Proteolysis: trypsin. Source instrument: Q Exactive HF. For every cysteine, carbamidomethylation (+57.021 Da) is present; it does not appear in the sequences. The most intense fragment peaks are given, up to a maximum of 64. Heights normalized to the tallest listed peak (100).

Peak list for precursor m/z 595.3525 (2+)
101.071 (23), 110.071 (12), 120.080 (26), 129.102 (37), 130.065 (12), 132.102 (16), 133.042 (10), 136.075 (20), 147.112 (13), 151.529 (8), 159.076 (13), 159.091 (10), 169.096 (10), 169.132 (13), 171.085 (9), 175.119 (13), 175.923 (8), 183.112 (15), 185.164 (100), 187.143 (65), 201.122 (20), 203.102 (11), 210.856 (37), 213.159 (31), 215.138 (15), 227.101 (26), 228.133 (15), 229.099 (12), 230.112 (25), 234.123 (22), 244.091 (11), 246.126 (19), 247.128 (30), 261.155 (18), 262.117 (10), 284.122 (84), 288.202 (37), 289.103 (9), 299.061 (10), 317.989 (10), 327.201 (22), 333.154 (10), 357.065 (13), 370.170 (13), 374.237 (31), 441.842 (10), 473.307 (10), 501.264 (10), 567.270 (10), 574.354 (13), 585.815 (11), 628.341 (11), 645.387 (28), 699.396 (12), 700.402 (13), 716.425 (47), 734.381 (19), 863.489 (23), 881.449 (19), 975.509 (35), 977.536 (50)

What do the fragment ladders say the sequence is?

Precursor m/z 595.3525 at 2+ works out to 1188.690 Da neutral mass.

Reading from the C-terminal end, the y series starts at water plus a proton (19.018):
y1 147.112: +128.094 = K
y2 261.155: +114.043 = N
y3 374.237: +113.082 = L/I
y4 473.307: +99.070 = V
y5 574.354: +101.047 = T
y6 645.387: +71.033 = A
y7 716.425: +71.038 = A
y8 863.489: +147.064 = F
y9 977.536: +114.047 = N
Step from the final y ion to the whole peptide (MH+): 212.16 = perhaps L/I + V (order unknown)

b ladder, read from the N-terminal end, beginning with a proton (1.007):
b2 213.159: +212.152 = perhaps L/I + V (order unknown)
b3 327.201: +114.042 = N

What the steps support is [212.152 Da]NFAATVLNK; they leave the rest open. L is written for L/I.

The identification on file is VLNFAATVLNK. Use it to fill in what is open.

212.152 Da is VL, whose residues add up to 212.152.
The peptide's calculated mass is 1188.687 Da.

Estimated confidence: 99%
Peak assignments: a2 = 185.164 | y9 = 977.536 | y7 = 716.425 | y1-H2O = 129.102 | b2 = 213.159 | y3 = 374.237 | y6 = 645.387 | immonium F = 120.080 | y8 = 863.489 | b3 = 327.201 | y2 = 261.155 | y1 = 147.112 | y5 = 574.354 | y7-NH3 = 699.396 | y4 = 473.307 | int(NFA) = 333.154